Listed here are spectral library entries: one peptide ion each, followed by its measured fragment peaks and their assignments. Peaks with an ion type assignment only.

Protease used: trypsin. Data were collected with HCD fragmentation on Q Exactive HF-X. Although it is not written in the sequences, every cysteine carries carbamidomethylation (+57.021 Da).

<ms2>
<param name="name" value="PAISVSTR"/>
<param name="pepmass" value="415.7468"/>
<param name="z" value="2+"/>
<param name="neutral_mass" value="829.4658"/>
<x>141.104 157.136 158.095 169.100 173.131 175.121 185.131 201.125 282.185 346.180 351.210 363.204 369.219 462.273 549.307 662.392 733.431</x>
<intensity>66.2 14.2 5.3 100.0 2.9 20.1 8.3 4.1 10.9 7.6 3.0 10.5 3.4 13.6 82.4 82.5 63.3</intensity>
<ann>"a2+" "internal AI-CO" "y1-NH3+" "b2+" "internal IS-CO" "y1+" "internal AI" "internal IS" "b3+" "y3-NH3+" "b4-H2O+" "y3+" "b4+" "y4+" "y5+" "y6+" "y7+"</ann>
</ms2>
Match probability: 99%